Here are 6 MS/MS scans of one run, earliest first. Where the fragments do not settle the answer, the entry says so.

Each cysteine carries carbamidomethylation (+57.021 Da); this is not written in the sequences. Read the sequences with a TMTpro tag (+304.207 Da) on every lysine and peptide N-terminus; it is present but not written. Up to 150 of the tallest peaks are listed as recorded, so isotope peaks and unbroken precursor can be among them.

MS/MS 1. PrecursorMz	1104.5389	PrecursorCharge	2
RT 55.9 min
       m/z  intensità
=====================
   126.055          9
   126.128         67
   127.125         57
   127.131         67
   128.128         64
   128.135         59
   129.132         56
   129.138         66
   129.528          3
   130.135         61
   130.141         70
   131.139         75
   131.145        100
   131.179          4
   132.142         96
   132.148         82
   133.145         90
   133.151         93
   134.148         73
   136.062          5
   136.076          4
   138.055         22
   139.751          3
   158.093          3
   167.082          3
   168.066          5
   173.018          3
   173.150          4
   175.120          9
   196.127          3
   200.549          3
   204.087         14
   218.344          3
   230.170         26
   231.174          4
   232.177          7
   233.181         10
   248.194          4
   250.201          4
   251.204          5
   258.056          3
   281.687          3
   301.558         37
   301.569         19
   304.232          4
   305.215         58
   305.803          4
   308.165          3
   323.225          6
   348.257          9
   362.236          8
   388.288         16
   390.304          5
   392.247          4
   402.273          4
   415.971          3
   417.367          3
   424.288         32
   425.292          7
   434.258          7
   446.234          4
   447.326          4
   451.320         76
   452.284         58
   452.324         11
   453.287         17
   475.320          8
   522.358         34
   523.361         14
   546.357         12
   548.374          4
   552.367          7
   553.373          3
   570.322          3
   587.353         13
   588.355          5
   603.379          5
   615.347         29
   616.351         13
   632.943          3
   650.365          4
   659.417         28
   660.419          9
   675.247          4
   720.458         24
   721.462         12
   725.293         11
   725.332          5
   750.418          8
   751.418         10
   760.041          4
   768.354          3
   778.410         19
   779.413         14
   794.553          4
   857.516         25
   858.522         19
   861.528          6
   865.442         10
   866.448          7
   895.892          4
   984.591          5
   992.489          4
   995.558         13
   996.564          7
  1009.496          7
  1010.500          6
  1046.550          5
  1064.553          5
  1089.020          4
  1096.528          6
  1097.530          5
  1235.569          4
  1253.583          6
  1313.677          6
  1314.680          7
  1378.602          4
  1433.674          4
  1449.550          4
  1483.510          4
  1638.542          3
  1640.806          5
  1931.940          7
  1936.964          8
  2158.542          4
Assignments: 451.320 is y1 | 522.358 is y2 | 659.417 is y3 | 857.516 is y5 | 452.284 is b1 | 615.347 is b2 | 778.410 is b3 | 865.442 is b4 | 1009.496 is b6 | 1096.528 is b7 | 424.288 is a1 | 587.353 is a2 | 750.418 is a3 | 136.076 is Y immonium | 305.215 is whole tag | 126.128 is reporter ion | 127.125 is reporter ion | 127.131 is reporter ion | 128.128 is reporter ion | 128.135 is reporter ion | 129.132 is reporter ion | 129.138 is reporter ion | 130.135 is reporter ion | 130.141 is reporter ion | 131.139 is reporter ion | 131.145 is reporter ion | 132.142 is reporter ion | 132.148 is reporter ion | 133.145 is reporter ion | 133.151 is reporter ion | 134.148 is reporter ion | 425.292 is a1 iso1 | 452.324 is y1 iso1 | 453.287 is b1 iso1 | 523.361 is y2 iso1 | 588.355 is a2 iso1 | 616.351 is b2 iso1 | 660.419 is y3 iso1 | 751.418 is a3 iso1 | 779.413 is b3 iso1 | 858.522 is y5 iso1 | 866.448 is b4 iso1 | 1010.500 is b6 iso1 | 1097.530 is b7 iso1
Ranking:
1. FYYSSGSSS[Phospho]PTHAK isolated at M+1 - likely
2. FYYSSGSS[Phospho]SPTHAK isolated at M+1 - long shot
Same sequence; the site is what is uncertain.
Source protein: Claudin-11 (Cldn11, Q60771) | Residues: 190-203 | Protein's organism: Mus musculus | Neutral mass: 2207.063 Da (M+1 peak)

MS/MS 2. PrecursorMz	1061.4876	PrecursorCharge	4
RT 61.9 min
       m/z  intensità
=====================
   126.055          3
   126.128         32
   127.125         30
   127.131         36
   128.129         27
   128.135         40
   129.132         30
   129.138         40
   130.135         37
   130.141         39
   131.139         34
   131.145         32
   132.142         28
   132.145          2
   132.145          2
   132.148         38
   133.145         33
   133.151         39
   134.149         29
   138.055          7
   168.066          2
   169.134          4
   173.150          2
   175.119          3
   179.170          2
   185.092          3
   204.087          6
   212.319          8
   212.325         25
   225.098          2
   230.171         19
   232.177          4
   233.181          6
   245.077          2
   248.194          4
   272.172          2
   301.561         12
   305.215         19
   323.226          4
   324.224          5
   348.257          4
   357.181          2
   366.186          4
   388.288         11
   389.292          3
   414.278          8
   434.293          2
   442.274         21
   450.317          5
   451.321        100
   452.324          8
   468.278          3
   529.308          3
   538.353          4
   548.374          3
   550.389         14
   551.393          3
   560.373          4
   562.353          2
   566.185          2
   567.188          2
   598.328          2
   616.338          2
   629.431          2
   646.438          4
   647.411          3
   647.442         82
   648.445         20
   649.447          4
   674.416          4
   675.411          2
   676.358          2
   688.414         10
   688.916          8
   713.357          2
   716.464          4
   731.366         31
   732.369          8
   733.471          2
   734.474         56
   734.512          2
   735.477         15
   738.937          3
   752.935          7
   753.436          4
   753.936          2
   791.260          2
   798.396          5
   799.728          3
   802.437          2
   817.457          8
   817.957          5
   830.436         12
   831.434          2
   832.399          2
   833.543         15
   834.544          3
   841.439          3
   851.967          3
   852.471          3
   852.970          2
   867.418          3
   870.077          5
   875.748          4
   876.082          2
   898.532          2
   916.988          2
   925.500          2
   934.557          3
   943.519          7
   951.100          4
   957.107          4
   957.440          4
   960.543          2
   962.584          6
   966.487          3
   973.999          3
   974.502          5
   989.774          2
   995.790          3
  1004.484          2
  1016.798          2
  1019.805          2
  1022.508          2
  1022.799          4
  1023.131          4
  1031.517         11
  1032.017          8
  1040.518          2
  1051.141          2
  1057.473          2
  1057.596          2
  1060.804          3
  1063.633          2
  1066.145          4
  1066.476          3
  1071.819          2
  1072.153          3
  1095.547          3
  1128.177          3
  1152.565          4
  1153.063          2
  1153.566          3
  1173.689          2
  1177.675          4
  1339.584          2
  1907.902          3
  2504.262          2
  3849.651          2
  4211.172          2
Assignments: 451.321 is y1 | 550.389 is y2 | 647.442 is y3 | 324.224 is y3²⁺ | 734.474 is y4 | 833.543 is y5 | 962.584 is y6 | 1063.633 is y7 | 1177.675 is y8 | 442.274 is b1 | 529.308 is b2 | 616.338 is b3 | 731.366 is b4 | 366.186 is b4²⁺ | 830.436 is b5 | 943.519 is b6 | 688.414 is b7²⁺ | 752.935 is b8²⁺ | 817.457 is b9²⁺ | 434.293 is y1-NH3 | 629.431 is y3-H2O | 716.464 is y4-H2O | 598.328 is b3-H2O | 713.357 is b4-H2O | 357.181 is b4-H2O²⁺ | 851.967 is b10-H3PO4²⁺ | 973.999 is b12-H3PO4²⁺ | 1031.517 is b13-H3PO4²⁺ | 1095.547 is b14-H3PO4²⁺ | 1152.565 is b15-H3PO4²⁺ | 414.278 is a1 | 802.437 is a5 | 185.092 is SP internal | 245.077 is ED internal | 562.353 is KE internal | 305.215 is whole tag | 126.128 is reporter ion | 127.125 is reporter ion | 127.131 is reporter ion | 128.129 is reporter ion | 128.135 is reporter ion | 129.132 is reporter ion | 129.138 is reporter ion | 130.135 is reporter ion | 130.141 is reporter ion | 131.139 is reporter ion | 131.145 is reporter ion | 132.142 is reporter ion | 132.145 is reporter ion | 132.145 is reporter ion | 132.148 is reporter ion | 133.145 is reporter ion | 133.151 is reporter ion | 134.149 is reporter ion | 452.324 is y1 iso1 | 551.393 is y2 iso1 | 648.445 is y3 iso1 | 649.447 is y3 iso2 | 688.916 is b7²⁺ iso1 | 732.369 is b4 iso1 | 735.477 is y4 iso1 | 753.436 is b8²⁺ iso1 | 753.936 is b8²⁺ iso2 | 817.957 is b9²⁺ iso1 | 831.434 is b5 iso1 | 834.544 is y5 iso1 | 852.471 is b10-H3PO4²⁺ iso1 | 852.970 is b10-H3PO4²⁺ iso2 | 974.502 is b12-H3PO4²⁺ iso1 | 1032.017 is b13-H3PO4²⁺ iso1 | 1153.063 is b15-H3PO4²⁺ iso1 | 1153.566 is b15-H3PO4²⁺ iso2
Ranking:
1. HSSDVLKEES[Phospho]EDDQNHS[Phospho]DEDNTEVSPVK isolated at M+1 - near certain
PTMs: phosphorylation on S10 and phosphorylation on S17 | Source protein: Ras-specific guanine nucleotide-releasing factor 1 (Rasgrf1, P27671) | Residues: 821-848 | Protein's organism: Mus musculus | Neutral mass: 4241.921 Da (M+1 peak) | Stretches of unproven order: S10-D20

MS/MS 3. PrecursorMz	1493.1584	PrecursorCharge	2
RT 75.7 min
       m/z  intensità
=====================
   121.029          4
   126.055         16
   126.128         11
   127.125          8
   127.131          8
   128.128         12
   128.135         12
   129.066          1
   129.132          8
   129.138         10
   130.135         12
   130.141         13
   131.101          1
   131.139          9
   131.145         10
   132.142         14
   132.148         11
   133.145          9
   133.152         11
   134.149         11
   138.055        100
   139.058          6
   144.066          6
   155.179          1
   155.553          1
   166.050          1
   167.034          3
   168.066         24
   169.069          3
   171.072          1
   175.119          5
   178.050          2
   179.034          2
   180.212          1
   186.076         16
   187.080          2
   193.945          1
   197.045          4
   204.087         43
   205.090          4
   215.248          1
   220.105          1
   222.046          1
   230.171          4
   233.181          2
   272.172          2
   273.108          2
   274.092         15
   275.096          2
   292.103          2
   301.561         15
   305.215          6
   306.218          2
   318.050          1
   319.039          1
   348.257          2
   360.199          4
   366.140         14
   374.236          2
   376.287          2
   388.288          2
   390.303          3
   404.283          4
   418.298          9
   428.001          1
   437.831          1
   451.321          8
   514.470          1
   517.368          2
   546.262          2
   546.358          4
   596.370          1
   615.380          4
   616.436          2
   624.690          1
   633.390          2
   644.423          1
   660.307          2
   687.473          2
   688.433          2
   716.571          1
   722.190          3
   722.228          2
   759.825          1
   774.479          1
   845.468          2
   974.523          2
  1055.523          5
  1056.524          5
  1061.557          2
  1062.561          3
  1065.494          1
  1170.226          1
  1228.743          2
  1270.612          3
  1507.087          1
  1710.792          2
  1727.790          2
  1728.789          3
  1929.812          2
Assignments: 175.119 is y1 | 360.199 is y3 | 546.262 is y5 | 660.307 is y6 | 1055.523 is y10 | 1270.612 is y13 | 1727.790 is y18 | 418.298 is b1 | 546.358 is b2 | 633.390 is b3 | 615.380 is b3-H2O | 845.468 is b5-H3PO4 | 390.303 is a1 | 305.215 is whole tag | 126.128 is reporter ion | 127.125 is reporter ion | 127.131 is reporter ion | 128.128 is reporter ion | 128.135 is reporter ion | 129.132 is reporter ion | 129.138 is reporter ion | 130.135 is reporter ion | 130.141 is reporter ion | 131.139 is reporter ion | 131.145 is reporter ion | 132.142 is reporter ion | 132.148 is reporter ion | 133.145 is reporter ion | 133.152 is reporter ion | 134.149 is reporter ion | 306.218 is whole tag iso1 | 1056.524 is y10 iso1 | 1728.789 is y18 iso1
Ranking:
1. LQST[Phospho]EFS[Phospho]PSGSEAGSPGLQNGEGQR isolated at M+1 - toss-up
2. LQS[Phospho]TEFS[Phospho]PSGSEAGSPGLQNGEGQR isolated at M+1 - long shot
Same sequence; the site is what is uncertain.
Neutral mass: 2984.302 Da (M+1 peak)

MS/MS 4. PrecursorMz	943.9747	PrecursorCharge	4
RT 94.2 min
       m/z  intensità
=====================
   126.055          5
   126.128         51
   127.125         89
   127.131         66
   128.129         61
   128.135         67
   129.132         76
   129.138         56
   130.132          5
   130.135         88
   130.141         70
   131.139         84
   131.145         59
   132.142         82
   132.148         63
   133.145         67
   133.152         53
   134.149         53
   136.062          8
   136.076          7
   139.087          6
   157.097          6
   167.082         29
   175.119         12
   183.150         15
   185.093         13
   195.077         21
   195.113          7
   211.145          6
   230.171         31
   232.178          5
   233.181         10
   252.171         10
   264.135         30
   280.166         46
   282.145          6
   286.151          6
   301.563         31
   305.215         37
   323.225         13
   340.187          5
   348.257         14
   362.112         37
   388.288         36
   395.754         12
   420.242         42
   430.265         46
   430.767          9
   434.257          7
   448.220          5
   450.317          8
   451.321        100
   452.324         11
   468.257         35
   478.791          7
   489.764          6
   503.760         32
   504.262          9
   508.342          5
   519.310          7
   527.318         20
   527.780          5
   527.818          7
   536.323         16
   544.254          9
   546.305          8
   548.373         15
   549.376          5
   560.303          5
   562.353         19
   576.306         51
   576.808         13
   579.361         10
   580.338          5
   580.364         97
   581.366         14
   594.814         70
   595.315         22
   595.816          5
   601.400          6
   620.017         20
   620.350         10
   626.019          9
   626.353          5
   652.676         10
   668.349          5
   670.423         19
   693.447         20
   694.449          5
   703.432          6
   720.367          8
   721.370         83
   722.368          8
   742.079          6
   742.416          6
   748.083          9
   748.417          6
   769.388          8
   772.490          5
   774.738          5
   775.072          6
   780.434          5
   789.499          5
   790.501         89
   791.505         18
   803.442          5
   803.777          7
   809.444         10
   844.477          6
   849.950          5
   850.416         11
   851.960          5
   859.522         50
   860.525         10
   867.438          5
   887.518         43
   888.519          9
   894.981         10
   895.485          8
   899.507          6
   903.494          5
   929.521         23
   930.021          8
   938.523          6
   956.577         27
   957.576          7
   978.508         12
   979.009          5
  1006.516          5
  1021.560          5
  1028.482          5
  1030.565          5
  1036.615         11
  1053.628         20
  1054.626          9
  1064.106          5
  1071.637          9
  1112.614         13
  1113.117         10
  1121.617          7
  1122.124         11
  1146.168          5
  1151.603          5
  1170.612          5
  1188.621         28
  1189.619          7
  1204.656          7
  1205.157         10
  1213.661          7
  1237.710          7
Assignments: 451.321 is y1 | 580.364 is y2 | 693.447 is y3 | 790.501 is y4 | 395.754 is y4²⁺ | 527.780 is y6²⁺ | 1151.603 is y7 | 576.306 is y7²⁺ | 668.349 is y9²⁺ | 420.242 is b1 | 519.310 is b2 | 721.370 is b4 | 850.416 is b5 | 1006.516 is b6 | 503.760 is b6²⁺ | 560.303 is b7²⁺ | 562.353 is y2-H2O | 772.490 is y4-H2O | 859.522 is y5-H3PO4 | 430.265 is y5-H3PO4²⁺ | 956.577 is y6-H3PO4 | 478.791 is y6-H3PO4²⁺ | 1053.628 is y7-H3PO4 | 527.318 is y7-H3PO4²⁺ | 1237.710 is y9-H3PO4 | 1188.621 is b8-H3PO4 | 594.814 is b8-H3PO4²⁺ | 978.508 is b12-H3PO4²⁺ | 1170.612 is b16-H3PO4²⁺ | 157.097 is PS-CO internal | 167.082 is PS-H2O internal | 183.150 is PI-CO internal | 185.093 is PS internal | 195.113 is PP internal | 211.145 is PI internal | 264.135 is PSP-H2O internal | 282.145 is PSP internal | 286.151 is ER internal | 340.187 is PIE internal | 362.112 is PPS[Phospho] internal | 601.400 is PAK internal | 305.215 is whole tag | 126.128 is reporter ion | 127.125 is reporter ion | 127.131 is reporter ion | 128.129 is reporter ion | 128.135 is reporter ion | 129.132 is reporter ion | 129.138 is reporter ion | 130.132 is reporter ion | 130.135 is reporter ion | 130.141 is reporter ion | 131.139 is reporter ion | 131.145 is reporter ion | 132.142 is reporter ion | 132.148 is reporter ion | 133.145 is reporter ion | 133.152 is reporter ion | 134.149 is reporter ion | 430.767 is y5-H3PO4²⁺ iso1 | 452.324 is y1 iso1 | 504.262 is b6²⁺ iso1 | 527.818 is y7-H3PO4²⁺ iso1 | 576.808 is y7²⁺ iso1 | 581.366 is y2 iso1 | 595.315 is b8-H3PO4²⁺ iso1 | 595.816 is b8-H3PO4²⁺ iso2 | 694.449 is y3 iso1 | 722.368 is b4 iso1 | 791.505 is y4 iso1 | 860.525 is y5-H3PO4 iso1 | 957.576 is y6-H3PO4 iso1 | 979.009 is b12-H3PO4²⁺ iso1 | 1054.626 is y7-H3PO4 iso1 | 1189.619 is b8-H3PO4 iso1
Ranking:
1. DVSDERLS[Phospho]PAKS[Phospho]PSLSPSPPS[Phospho]PIEK - toss-up
2. DVSDERLS[Phospho]PAKSPSLS[Phospho]PSPPS[Phospho]PIEK - long shot
3. DVSDERLS[Phospho]PAKSPS[Phospho]LSPSPPS[Phospho]PIEK - long shot
Same sequence; the site is what is uncertain.
Source protein: Microtubule-associated protein 1B (Map1b, P14873) | Residues: 1240-1264 | Protein's organism: Mus musculus | Neutral mass: 3771.870 Da

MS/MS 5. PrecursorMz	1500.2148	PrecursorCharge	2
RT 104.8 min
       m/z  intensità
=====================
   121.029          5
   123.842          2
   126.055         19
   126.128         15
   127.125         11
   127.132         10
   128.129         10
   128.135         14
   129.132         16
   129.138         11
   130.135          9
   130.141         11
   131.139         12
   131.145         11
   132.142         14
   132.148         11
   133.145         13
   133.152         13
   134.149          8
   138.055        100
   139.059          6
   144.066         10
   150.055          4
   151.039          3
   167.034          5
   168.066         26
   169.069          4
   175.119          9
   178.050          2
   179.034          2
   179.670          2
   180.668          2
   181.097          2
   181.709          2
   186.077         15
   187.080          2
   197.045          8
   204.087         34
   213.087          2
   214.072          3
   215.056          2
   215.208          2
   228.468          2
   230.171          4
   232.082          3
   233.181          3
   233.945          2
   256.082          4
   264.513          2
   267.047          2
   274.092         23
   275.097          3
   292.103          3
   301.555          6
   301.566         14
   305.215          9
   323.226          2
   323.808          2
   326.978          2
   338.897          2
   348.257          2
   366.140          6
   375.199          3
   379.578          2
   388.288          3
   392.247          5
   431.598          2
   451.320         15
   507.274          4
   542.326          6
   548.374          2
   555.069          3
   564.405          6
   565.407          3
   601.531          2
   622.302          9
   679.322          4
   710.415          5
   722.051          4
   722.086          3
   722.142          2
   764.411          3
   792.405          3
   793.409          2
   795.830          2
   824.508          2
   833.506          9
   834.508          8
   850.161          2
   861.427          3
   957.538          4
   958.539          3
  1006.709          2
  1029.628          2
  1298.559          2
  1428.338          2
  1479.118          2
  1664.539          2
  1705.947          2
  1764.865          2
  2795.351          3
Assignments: 451.320 is y1 | 564.405 is y2 | 833.506 is y5 | 392.247 is b1 | 507.274 is b2 | 622.302 is b3 | 679.322 is b4 | 792.405 is b5 | 861.427 is b6-H2O | 764.411 is a5 | 305.215 is whole tag | 126.128 is reporter ion | 127.125 is reporter ion | 127.132 is reporter ion | 128.129 is reporter ion | 128.135 is reporter ion | 129.132 is reporter ion | 129.138 is reporter ion | 130.135 is reporter ion | 130.141 is reporter ion | 131.139 is reporter ion | 131.145 is reporter ion | 132.142 is reporter ion | 132.148 is reporter ion | 133.145 is reporter ion | 133.152 is reporter ion | 134.149 is reporter ion | 565.407 is y2 iso1 | 793.409 is b5 iso1 | 834.508 is y5 iso1
Ranking:
1. SDDGLSAASS[Phospho]PEPGTS[Phospho]ELPGDLK isolated at M+1 - long shot
2. SDDGLS[Phospho]AASSPEPGTS[Phospho]ELPGDLK isolated at M+1 - long shot
3. SDDGLSAASS[Phospho]PEPGT[Phospho]SELPGDLK isolated at M+1 - long shot
4. SDDGLS[Phospho]AASS[Phospho]PEPGTSELPGDLK isolated at M+1 - long shot
Same sequence; the site is what is uncertain.
Neutral mass: 2998.415 Da (M+1 peak)

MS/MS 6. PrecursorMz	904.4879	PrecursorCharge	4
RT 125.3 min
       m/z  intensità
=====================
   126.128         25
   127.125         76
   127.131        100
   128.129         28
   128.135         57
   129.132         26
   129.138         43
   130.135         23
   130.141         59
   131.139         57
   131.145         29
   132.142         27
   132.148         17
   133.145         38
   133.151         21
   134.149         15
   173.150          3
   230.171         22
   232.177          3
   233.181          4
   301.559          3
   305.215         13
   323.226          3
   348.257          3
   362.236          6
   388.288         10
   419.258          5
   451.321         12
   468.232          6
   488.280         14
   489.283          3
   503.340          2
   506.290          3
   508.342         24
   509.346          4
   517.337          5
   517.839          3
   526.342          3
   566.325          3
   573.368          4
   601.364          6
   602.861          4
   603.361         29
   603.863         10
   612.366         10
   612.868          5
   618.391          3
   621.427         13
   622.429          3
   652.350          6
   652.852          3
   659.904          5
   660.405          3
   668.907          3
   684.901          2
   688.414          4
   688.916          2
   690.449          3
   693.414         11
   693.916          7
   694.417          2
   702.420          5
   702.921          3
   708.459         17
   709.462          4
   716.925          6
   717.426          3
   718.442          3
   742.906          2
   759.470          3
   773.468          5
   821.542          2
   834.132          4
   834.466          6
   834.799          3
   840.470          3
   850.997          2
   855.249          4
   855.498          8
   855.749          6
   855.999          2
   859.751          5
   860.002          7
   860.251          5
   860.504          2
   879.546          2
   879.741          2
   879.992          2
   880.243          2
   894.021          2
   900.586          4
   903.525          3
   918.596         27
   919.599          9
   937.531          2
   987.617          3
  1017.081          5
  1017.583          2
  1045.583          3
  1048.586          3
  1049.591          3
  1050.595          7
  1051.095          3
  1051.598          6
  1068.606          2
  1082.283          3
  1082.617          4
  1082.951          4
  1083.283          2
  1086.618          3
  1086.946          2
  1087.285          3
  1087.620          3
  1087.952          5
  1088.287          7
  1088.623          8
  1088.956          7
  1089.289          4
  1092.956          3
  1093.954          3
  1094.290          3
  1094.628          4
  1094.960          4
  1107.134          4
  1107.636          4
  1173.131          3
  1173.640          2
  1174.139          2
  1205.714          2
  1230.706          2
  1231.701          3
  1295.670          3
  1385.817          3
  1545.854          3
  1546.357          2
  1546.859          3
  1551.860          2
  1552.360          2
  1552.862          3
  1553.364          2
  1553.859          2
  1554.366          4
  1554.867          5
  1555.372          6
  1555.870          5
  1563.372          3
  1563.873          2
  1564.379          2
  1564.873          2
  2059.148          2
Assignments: 451.321 is y1 | 508.342 is y2 | 621.427 is y3 | 708.459 is y4 | 821.542 is y5 | 918.596 is y6 | 362.236 is b1 | 419.258 is b2 | 566.325 is b5²⁺ | 652.350 is b7²⁺ | 690.449 is y4-H2O | 900.586 is y6-H2O | 987.617 is y7-H3PO4 | 1385.817 is y10-H3PO4 | 693.414 is y10-H3PO4²⁺ | 1050.595 is y18-H3PO4²⁺ | 1107.134 is y19-H3PO4²⁺ | 488.280 is b3-H3PO4 | 601.364 is b4-H3PO4 | 517.337 is b5-H3PO4²⁺ | 1205.714 is b7-H3PO4 | 603.361 is b7-H3PO4²⁺ | 659.904 is b8-H3PO4²⁺ | 688.414 is b9-H3PO4²⁺ | 716.925 is b10-H3PO4²⁺ | 773.468 is b11-H3PO4²⁺ | 1017.081 is b16-H3PO4²⁺ | 879.741 is parent-H3PO4⁴⁺ | 718.442 is LKGD internal | 305.215 is whole tag | 126.128 is reporter ion | 127.125 is reporter ion | 127.131 is reporter ion | 128.129 is reporter ion | 128.135 is reporter ion | 129.132 is reporter ion | 129.138 is reporter ion | 130.135 is reporter ion | 130.141 is reporter ion | 131.139 is reporter ion | 131.145 is reporter ion | 132.142 is reporter ion | 132.148 is reporter ion | 133.145 is reporter ion | 133.151 is reporter ion | 134.149 is reporter ion | 489.283 is b3-H3PO4 iso1 | 509.346 is y2 iso1 | 517.839 is b5-H3PO4²⁺ iso1 | 603.863 is b7-H3PO4²⁺ iso1 | 622.429 is y3 iso1 | 652.852 is b7²⁺ iso1 | 660.405 is b8-H3PO4²⁺ iso1 | 688.916 is b9-H3PO4²⁺ iso1 | 693.916 is y10-H3PO4²⁺ iso1 | 694.417 is y10-H3PO4²⁺ iso2 | 709.462 is y4 iso1 | 717.426 is b10-H3PO4²⁺ iso1 | 879.992 is parent-H3PO4⁴⁺ iso1 | 880.243 is parent-H3PO4⁴⁺ iso2 | 919.599 is y6 iso1 | 1017.583 is b16-H3PO4²⁺ iso1 | 1051.095 is y18-H3PO4²⁺ iso1 | 1051.598 is y18-H3PO4²⁺ iso2 | 1107.636 is y19-H3PO4²⁺ iso1
Ranking:
1. GGS[Phospho]LKGDIGGLTSALDNQRS[Phospho]PLSLGK isolated at M+1 - near certain
PTMs: phosphorylation on S3 and phosphorylation on S20 | Source protein: Voltage-dependent R-type calcium channel subunit alpha-1E (Cacna1e, Q61290) | Residues: 854-879 | Protein's organism: Mus musculus | Neutral mass: 3613.922 Da (M+1 peak) | Stretches of unproven order: S3-K5, G6-D7, I8-S20

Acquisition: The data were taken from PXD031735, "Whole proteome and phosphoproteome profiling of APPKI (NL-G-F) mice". Organism: Mus musculus. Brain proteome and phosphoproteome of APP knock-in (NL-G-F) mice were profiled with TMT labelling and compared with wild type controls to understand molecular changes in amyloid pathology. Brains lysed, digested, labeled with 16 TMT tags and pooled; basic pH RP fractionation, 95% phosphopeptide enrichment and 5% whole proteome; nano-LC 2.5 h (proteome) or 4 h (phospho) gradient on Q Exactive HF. Digest: trypsin. Spectra were acquired by HCD fragmentation; the instrument was Q Exactive HF.